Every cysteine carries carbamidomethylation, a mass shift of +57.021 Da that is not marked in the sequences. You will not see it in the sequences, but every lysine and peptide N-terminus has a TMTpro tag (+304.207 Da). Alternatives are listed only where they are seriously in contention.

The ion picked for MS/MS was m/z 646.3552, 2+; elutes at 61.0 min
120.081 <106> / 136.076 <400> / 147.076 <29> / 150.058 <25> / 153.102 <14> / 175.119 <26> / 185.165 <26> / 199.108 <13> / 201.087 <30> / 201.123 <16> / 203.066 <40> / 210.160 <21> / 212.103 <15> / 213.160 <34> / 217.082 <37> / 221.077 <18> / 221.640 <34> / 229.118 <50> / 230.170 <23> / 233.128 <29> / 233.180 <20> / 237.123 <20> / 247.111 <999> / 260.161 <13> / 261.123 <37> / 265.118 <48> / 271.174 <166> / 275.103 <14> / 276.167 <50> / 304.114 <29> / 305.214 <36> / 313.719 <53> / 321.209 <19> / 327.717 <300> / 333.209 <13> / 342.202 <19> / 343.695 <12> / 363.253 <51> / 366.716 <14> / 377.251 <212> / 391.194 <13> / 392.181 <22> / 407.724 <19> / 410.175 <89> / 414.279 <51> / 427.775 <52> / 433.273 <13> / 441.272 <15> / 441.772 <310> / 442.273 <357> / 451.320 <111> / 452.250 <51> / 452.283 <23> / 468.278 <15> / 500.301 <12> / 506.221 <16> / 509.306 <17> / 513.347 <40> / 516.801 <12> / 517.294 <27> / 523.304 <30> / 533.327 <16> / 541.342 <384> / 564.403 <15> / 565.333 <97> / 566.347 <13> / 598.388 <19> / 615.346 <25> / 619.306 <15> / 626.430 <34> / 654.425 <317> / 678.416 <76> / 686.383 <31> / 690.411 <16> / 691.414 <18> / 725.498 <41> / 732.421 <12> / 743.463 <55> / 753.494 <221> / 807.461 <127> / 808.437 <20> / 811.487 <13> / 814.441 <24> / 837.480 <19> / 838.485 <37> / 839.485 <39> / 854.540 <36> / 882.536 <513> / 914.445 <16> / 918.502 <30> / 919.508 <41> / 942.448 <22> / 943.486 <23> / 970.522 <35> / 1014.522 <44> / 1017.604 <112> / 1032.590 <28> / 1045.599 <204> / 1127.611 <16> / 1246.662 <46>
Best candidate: HVLVEYPM
Conf.: 0.99
Mods: only the fixed ones | Precursor error: -0.6 ppm | Bonds covered: 7 of 7 | Protein: Biliverdin reductase A (Blvra, Q9CY64) | Position in protein: 92-99 | Taxon: Mus musculus | Peptide ends: one end was not made by the enzyme | Order not fixed by the main ion series: none
Annotated peaks: {"y2": 247.111, "b5": 882.536, "imm(Y)": 136.076, "b2": 541.342, "b1": 442.273, "b3": 654.425, "b5²⁺": 441.772, "b4": 753.494, "b4²⁺": 377.251, "b6": 1045.599, "a6": 1017.604, "y3": 410.175, "a1": 414.279, "internal VE": 229.118, "a4": 725.498, "a2": 513.347, "internal YP": 261.123, "a5": 854.540, "intact tag": 305.214, "a3": 626.430, "internal VL": 213.160, "b6²⁺": 523.304, "internal YP-CO": 233.128, "internal VL-CO": 185.165, "y1": 150.058, "internal VEY": 392.181, "internal LVE": 342.202, "internal VE-CO": 201.123, "internal VLVE": 441.272}

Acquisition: The sample was obtained from Mus musculus. Sample details: extract: streptavidin-enriched biotinylated proteins; fraction: fraction 4. Enzyme: trypsin. Ions fragmented via HCD.